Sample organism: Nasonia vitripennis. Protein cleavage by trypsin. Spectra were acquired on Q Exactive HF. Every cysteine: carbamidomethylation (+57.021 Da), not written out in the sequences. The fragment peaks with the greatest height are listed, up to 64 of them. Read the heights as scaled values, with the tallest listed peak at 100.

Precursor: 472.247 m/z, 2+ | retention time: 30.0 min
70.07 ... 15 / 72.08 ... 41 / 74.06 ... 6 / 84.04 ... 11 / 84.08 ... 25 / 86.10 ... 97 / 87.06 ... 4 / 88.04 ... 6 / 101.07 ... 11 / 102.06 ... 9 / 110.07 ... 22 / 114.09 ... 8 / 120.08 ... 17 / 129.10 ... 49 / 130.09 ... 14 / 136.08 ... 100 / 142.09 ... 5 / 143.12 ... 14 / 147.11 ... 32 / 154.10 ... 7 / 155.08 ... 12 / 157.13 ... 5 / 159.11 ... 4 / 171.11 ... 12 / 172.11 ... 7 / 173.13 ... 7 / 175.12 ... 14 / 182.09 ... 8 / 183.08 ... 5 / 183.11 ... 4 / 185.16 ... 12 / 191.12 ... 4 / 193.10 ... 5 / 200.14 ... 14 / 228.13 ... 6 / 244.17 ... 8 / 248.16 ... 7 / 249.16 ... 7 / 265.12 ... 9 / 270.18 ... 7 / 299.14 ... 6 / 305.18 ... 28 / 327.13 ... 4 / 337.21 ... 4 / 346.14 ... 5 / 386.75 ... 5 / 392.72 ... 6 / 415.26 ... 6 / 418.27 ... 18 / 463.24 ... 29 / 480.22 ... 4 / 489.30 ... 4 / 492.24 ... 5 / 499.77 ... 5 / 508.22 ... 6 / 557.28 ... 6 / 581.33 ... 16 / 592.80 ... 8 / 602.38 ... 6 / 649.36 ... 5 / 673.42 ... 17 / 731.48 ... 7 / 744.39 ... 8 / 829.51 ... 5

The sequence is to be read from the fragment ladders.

The precursor sits at m/z 472.247 with charge 2+, so the neutral mass is 942.479 Da.

y-ion series, C-terminus onward, starting at 19.018 (water plus a proton):
y1 147.11: +128.09 = K
y2 248.16: +101.05 = T
y3 305.18: +57.02 = G
y4 418.27: +113.09 = L/I
y5 581.33: +163.06 = Y
y6 744.39: +163.06 = Y
Beyond the last y ion, up to the whole peptide (MH+): 199.10 = a gap that could be A + Q

Result: [gap 199.10]YYLGTK, incomplete where a mass is shown. L stands for leucine or isoleucine, which have the same mass.

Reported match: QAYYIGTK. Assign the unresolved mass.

Gap 199.10 -> QA (199.096)
Peptide mass: 942.481 Da (calculated).

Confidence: 99%
Interpreted peaks:
m/z 74.06: imm(T)
m/z 84.04: imm(Q-NH3)
m/z 84.08: imm(K-NH3)
m/z 86.10: imm(L/I)
m/z 101.07: a1
m/z 129.10: y1-H2O
m/z 130.09: y1-NH3
m/z 136.08: imm(Y)
m/z 143.12: internal IG-CO
m/z 147.11: y1
m/z 171.11: internal IG
m/z 172.11: a2
m/z 182.09: b2-H2O
m/z 183.08: b2-NH3
m/z 248.16: y2
m/z 299.14: internal YY-CO
m/z 305.18: y3
m/z 327.13: internal YY
m/z 346.14: b3-NH3
m/z 418.27: y4
m/z 463.24: prec-H2O^2
m/z 508.22: b4-H2O
m/z 581.33: y5
m/z 744.39: y6